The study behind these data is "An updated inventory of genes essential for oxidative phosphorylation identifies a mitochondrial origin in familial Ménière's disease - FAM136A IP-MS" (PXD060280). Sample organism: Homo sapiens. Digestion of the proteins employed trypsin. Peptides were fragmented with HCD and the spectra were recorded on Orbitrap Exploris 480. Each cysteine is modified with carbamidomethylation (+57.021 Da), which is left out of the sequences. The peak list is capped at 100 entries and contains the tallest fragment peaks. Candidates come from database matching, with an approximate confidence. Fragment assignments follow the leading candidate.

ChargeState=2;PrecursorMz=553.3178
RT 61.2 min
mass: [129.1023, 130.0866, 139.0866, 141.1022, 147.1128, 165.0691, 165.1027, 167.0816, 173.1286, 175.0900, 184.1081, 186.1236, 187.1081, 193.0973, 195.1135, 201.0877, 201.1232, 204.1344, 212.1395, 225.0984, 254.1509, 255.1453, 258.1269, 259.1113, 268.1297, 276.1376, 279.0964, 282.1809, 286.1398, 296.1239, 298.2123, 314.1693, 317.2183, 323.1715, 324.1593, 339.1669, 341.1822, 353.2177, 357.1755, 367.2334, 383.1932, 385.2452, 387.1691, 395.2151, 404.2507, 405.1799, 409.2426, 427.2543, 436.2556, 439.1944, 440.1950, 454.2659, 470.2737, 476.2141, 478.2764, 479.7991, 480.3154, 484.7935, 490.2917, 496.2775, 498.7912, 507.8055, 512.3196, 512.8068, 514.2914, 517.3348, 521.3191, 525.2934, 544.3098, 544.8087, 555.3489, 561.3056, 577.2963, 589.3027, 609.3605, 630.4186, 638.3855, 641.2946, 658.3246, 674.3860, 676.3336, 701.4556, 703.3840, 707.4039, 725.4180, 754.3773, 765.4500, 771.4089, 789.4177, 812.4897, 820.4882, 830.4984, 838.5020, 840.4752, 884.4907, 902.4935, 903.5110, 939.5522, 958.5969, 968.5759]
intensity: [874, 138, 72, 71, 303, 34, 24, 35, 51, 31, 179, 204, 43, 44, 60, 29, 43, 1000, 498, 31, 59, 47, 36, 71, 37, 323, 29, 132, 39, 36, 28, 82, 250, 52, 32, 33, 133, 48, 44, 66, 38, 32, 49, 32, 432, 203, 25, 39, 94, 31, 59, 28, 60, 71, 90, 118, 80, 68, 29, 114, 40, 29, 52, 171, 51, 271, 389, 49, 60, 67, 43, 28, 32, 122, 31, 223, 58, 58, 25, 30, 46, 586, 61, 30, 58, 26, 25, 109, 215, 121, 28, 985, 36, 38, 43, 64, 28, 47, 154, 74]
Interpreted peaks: [(147.1128, "y1+ +K"), (204.1344, "y2+ +G"), (317.2183, "y3+ +I"), (404.2507, "y4+ +S"), (517.3348, "y5+ +L"), (630.4186, "y6+ +L"), (701.4556, "y7+ +A"), (830.4984, "y8+ +E"), (958.5969, "y9+ +K"), (479.7991, "y9++"), (276.1376, "b2+ +M[Oxidation]K"), (405.1799, "b3+ +E"), (476.2141, "b4+ +A"), (589.3027, "b5+ +L"), (789.4177, "b7+ +LS"), (395.2151, "b7++"), (902.4935, "b8+ +I"), (129.1023, "y1-H2O+"), (130.0866, "y1-NH3+"), (186.1236, "y2-H2O+"), (187.1081, "y2-NH3+"), (812.4897, "y8-H2O+"), (212.1395, "b2-CH4SO+"), (258.1269, "b2-H2O+"), (259.1113, "b2-NH3+"), (341.1822, "b3-CH4SO+"), (387.1691, "b3-H2O+"), (638.3855, "b6-CH4SO+"), (725.4180, "b7-CH4SO+"), (771.4089, "b7-H2O+"), (838.5020, "b8-CH4SO+"), (884.4907, "b8-H2O+"), (561.3056, "a5+"), (521.3191, "p-CH4SO++"), (544.3098, "p-H2O++"), (544.8087, "p-NH3++"), (173.1286, "internal LS-CO"), (201.0877, "internal EA"), (201.1232, "internal LS"), (298.2123, "internal ALL"), (314.1693, "internal EAL"), (385.2452, "internal ALLS"), (427.2543, "internal EALL")]
Best candidate: M[Oxidation]KEALLSIGK [0.99]
Modifications: oxidation on M1 | Precursor error: -0.2 ppm | Cleavages seen: 9 of 9 | Precursor neutral mass: 1104.621 Da